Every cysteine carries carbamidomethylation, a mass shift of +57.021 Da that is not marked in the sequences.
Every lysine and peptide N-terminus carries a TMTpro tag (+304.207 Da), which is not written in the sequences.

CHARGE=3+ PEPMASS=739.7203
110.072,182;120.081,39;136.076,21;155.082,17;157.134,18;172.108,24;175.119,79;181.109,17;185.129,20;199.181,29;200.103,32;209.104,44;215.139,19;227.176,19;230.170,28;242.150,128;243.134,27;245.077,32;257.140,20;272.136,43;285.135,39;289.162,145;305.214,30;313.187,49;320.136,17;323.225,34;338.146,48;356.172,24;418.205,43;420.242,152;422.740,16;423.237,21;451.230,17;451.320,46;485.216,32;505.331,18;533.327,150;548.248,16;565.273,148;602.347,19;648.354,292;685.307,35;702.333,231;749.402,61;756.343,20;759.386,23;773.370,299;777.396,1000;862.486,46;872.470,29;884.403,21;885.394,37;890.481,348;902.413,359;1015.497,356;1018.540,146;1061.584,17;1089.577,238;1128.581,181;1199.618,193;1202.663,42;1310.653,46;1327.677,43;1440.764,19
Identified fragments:
175.119	y1 +R
289.162	y2 +N
418.205	y3 +E
565.273	y4 +F
702.333	y5 +H
773.370	y6 +A
902.413	y7 +E
1015.497	y8 +I
1128.581	y9 +L
1199.618	y10 +A
1327.677	y11 +Q
1440.764	y12 +L
420.242	b1 +D
533.327	b2 +L
648.354	b3 +N(deam)
777.396	b4 +E
890.481	b5 +L
1018.540	b6 +Q
1089.577	b7 +A
1202.663	b8 +L
272.136	y2-NH3
548.248	y4-NH3
685.307	y5-NH3
756.343	y6-NH3
884.403	y7-H2O
885.394	y7-NH3
1310.653	y11-NH3
759.386	b4-H2O
872.470	b5-H2O
505.331	a2
749.402	a4
862.486	a5
1061.584	a7
157.134	int. AL-CO
172.108	int. QA-CO
181.109	int. AH-CO
185.129	int. AL
199.181	int. LI-CO
200.103	int. QA
209.104	int. AH
215.139	int. EL-CO
227.176	int. LI
242.150	int. LQ
243.134	int. EL
245.077	int. N(deam)E
257.140	int. HF-CO
285.135	int. HF
313.187	int. LQA
320.136	int. EAH-H2O
338.146	int. EAH
356.172	int. AHF
451.230	int. IEAH
485.216	int. EAHF
110.072	imm H
120.081	imm F
305.214	intact tag
Assignment: DLN(deam)ELQALIEAHFENR, 99%
Chemical formula: C91[13C]7H154N24[15N]2O32; Calculated monoisotopic mass: 2216.1398 Da; Precursor error: -0.3 ppm; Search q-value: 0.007; Protein match: Troponin T, cardiac muscle (TNNT2, P45379); Residues: 108-123; Organism: Homo sapiens; Order not shown by the fragments: none

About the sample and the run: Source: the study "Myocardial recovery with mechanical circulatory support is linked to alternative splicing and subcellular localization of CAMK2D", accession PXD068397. Sampled organism(s): Homo sapiens. The study seeks molecular signatures of myocardial recovery (reverse remodeling) after left ventricular assist device support in heart failure. Paired pre- and post-LVAD myocardial samples from responders and non-responders, plus non-failing control hearts, were profiled by RNA-seq and TMT proteomics and phosphoproteomics, with follow-up in rodent cardiomyocytes and engineered heart tissues. The protease here was trypsin. Data acquired on Q Exactive HF-X. Peaks come from MaxQuant's processed lists, in which most multiply charged fragments are given as 1+.